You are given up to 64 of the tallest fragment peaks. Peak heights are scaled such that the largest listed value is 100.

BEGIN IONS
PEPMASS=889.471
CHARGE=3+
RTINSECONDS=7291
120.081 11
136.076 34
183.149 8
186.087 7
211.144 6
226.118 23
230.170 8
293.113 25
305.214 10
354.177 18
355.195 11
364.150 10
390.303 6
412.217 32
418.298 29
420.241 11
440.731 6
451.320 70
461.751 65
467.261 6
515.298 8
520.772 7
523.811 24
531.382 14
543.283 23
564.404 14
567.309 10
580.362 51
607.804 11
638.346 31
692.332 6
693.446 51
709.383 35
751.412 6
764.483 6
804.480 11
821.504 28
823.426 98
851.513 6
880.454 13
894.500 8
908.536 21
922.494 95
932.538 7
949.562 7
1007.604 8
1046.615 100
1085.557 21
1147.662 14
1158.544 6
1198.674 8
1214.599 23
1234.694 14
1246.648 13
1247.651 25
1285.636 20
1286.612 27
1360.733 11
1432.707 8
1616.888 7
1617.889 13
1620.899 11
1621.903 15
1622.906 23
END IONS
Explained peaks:
mz,ion
451.320,y1 +K[+304.2071]
580.362,y2 +E
693.446,y3 +L
821.504,y4 +Q
949.562,y5 +Q
1046.615,y6 +P
523.811,y6++
1147.662,y7 +T
1234.694,y8 +S
420.241,b1 +[+304.2071]-D
567.309,b2 +F
638.346,b3 +A
709.383,b4 +A
823.426,b5 +N
922.494,b6 +V
1085.557,b7 +Y
1214.599,b8 +E
1285.636,b9 +A
1432.707,b10 +F
804.480,y4-NH3
932.538,y5-NH3
515.298,y6-NH3++
894.500,a6
186.087,internal-AN
226.118,internal-PQ
293.113,internal-YE
354.177,internal-PQQ
364.150,internal-YEA
467.261,internal-PQQL
120.081,imm F
136.076,imm Y
305.214,cleaved tag
First choice: [+304.2071]-DFAANVYEAFSTPQQLEK[+304.2071] [0.99]
Modified residues: a TMTpro tag on the N-terminus and a TMTpro tag on K18
Calculated monoisotopic mass: 2665.3885 Da
Intensity explained: 66%
Backbone bonds with an ion: 17 of 17
Source protein: Peroxisomal biogenesis factor 3 (PEX3, P56589)
Protein's organism: Homo sapiens
Order taken from the database: none

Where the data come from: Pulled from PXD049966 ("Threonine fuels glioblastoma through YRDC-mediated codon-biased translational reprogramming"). The sample is from Homo sapiens. The study asks how threonine and the tRNA t6A-modifying enzyme YRDC support elevated translation in glioblastoma stem cells. Proteomes of patient-derived glioblastoma stem cells grown in control or threonine-altered medium were compared using multiplexed TMTpro labelling. Sample details: strain: GSC456; material: glioblastoma stem cells; health: glioblastoma; fraction: 04. The enzyme used for digestion was trypsin. Peptides were fragmented with HCD and the spectra were recorded on Orbitrap Fusion Lumos.